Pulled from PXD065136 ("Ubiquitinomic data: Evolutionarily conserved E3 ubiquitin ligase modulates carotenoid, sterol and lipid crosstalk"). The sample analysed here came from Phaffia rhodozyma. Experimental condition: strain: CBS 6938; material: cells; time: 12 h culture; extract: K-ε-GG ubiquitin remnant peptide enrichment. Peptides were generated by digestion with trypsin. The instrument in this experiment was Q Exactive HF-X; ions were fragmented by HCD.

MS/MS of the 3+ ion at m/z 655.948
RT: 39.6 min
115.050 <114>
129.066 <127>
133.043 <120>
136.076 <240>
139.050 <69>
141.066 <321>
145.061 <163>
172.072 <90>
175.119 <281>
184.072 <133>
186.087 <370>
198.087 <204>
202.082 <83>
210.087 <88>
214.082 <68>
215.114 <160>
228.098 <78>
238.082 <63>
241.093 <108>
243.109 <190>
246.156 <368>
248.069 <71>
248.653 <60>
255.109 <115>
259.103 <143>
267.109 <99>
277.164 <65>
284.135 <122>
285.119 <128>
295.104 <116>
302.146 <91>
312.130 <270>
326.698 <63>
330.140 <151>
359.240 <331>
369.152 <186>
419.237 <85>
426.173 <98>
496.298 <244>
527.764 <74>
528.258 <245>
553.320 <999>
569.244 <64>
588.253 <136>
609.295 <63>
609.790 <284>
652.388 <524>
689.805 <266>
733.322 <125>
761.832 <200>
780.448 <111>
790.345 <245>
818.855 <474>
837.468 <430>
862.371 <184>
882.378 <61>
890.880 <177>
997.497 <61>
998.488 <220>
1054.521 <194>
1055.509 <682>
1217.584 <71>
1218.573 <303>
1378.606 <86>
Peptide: no peptide assigned